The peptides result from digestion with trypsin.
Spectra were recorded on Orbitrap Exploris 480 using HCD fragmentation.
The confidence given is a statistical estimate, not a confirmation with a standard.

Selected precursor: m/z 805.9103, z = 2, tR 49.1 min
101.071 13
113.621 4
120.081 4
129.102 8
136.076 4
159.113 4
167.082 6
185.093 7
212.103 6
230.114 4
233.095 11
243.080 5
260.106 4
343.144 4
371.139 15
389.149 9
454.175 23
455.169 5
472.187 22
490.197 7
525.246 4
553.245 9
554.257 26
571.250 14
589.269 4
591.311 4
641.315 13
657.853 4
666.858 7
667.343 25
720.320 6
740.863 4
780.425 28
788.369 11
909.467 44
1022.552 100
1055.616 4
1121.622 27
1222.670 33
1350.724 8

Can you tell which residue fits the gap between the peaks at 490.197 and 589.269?
It works out to 99.072, which fits valine (V) (residue mass 99.068).

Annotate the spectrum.
ion	m/z
imm Q	101.071
imm Y	136.076
internal-QT-H2O	212.103
internal-QT	230.114
a2	233.095
b2-H2O	243.080
internal-MQ	260.106
b3-H2O	371.139
b3	389.149
b4-H2O	472.187
b4	490.197
y4	554.257
b5-H2O	571.250
b5	589.269
y11-H2O++	666.858
y5	667.343
y6	780.425
y7	909.467
y8	1022.552
y9	1121.622
y10	1222.670
y11	1350.724

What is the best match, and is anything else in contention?
EMQTVLELIRDTY
Probability: 99%

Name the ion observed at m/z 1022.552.
Assignment for m/z 1022.552: y8, i.e. the last 8 residues (LELIRDTY), charge 1+.

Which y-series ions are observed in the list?
y4, y5, y6, y7, y8, y9, y10 and y11.

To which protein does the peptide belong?
Peptidase S13 D-Ala-D-Ala carboxypeptidase C (Celly_2506, F0RI42, Cellulophaga lytica), residues 419 to 431.